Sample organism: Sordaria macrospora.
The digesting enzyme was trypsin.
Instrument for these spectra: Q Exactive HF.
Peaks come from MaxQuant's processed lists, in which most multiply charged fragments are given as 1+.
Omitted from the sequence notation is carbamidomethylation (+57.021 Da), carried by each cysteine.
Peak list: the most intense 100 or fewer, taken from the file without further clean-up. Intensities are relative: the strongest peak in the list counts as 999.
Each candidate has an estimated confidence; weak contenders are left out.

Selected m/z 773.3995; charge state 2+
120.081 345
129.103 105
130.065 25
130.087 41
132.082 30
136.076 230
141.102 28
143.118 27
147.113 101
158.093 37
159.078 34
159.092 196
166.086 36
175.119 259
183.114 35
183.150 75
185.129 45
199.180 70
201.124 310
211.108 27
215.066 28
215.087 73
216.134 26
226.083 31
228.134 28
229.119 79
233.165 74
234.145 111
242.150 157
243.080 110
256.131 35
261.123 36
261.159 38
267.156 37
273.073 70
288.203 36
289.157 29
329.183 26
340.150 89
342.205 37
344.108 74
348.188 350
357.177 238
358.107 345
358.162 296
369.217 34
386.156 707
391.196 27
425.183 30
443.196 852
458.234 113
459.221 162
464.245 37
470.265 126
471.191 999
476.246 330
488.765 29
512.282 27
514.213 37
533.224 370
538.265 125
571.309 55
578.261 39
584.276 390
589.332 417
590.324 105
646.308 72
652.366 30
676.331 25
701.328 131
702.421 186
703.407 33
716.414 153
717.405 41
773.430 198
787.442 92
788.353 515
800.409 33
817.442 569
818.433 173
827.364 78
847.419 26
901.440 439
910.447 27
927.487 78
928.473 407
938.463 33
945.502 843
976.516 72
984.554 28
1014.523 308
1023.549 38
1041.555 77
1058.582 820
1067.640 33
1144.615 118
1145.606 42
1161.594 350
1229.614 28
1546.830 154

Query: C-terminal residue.
It is lysine (K).

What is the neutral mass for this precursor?
1544.784 Da, obtained as 2 × (m/z − 1.00728).

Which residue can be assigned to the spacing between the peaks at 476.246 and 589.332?
Measured gap 113.086 versus residue mass 113.084: a match to leucine or isoleucine (L/I).

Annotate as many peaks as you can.
mz,ion
147.11,y1 +K
234.15,y2 +S
348.19,y3 +N
476.25,y4 +Q
589.33,y5 +L
702.42,y6 +I
817.44,y7 +D
945.50,y8 +Q
1058.58,y9 +L
129.10,y1-18
130.09,y1-17
216.13,y2-18
458.23,y4-18
459.22,y4-17
800.41,y7-17
927.49,y8-18
928.47,y8-17
464.25,y8-18^2
1041.56,y9-17
827.36,b7-17
342.21,int. DIL
357.18,int. LQD
470.27,int. DILQ

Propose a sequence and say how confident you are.
CVDILQDILQNSK, 99%